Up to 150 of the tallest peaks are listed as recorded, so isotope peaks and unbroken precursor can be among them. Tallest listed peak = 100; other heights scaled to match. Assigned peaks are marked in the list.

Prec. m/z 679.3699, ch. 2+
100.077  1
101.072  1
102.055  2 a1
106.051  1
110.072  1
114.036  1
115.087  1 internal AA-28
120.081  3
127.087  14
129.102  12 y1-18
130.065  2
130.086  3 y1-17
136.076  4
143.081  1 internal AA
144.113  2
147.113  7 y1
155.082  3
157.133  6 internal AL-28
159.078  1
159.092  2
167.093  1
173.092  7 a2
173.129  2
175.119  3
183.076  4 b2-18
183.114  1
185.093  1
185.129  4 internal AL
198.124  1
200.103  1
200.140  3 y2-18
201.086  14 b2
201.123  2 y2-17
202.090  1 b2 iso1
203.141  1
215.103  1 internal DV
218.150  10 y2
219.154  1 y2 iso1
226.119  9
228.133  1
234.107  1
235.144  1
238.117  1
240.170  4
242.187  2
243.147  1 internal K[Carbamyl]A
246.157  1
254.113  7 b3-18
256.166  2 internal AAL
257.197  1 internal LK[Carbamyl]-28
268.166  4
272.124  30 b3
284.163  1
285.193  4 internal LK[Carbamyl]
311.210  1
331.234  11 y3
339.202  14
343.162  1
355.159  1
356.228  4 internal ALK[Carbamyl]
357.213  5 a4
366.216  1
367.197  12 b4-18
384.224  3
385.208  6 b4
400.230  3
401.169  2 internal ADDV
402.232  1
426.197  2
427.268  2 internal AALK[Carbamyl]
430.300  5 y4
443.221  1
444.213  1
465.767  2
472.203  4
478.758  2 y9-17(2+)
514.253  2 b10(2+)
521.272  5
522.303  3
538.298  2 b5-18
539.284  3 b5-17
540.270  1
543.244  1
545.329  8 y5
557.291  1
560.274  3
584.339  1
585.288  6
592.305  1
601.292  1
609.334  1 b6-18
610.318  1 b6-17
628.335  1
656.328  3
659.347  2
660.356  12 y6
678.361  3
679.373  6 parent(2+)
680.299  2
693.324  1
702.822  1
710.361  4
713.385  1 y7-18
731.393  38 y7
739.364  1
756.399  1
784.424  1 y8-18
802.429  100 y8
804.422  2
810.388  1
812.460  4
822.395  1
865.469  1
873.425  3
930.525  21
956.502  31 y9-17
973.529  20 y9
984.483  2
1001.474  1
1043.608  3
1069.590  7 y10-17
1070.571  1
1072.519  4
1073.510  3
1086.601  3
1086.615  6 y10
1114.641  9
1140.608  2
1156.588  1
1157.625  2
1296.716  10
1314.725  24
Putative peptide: EAALK[Carbamyl]AADDVLAK (highly likely, 90%)
PTMs: carbamylation on K5; Molecular formula: C58H100N16O21; Calculated monoisotopic mass: 1356.7249 Da; Intensity explained: 63%; Organism: Pseudomonas aeruginosa; Residues the ladder does not order: E1-A2

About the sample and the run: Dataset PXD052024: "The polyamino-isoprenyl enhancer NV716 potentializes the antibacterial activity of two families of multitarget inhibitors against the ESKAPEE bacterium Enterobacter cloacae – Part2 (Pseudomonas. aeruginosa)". Biological source: Pseudomonas aeruginosa BWHPSA046. The sample: strain: PAO1; material: total cell lysate; extract: streptavidin enrichment of desthiobiotin-clicked proteins. The peptides come from proteins digested with trypsin. The instrument in this experiment was Q Exactive Plus. The peak lists were processed by MaxQuant, which moves fragments of known charge to their 1+ m/z.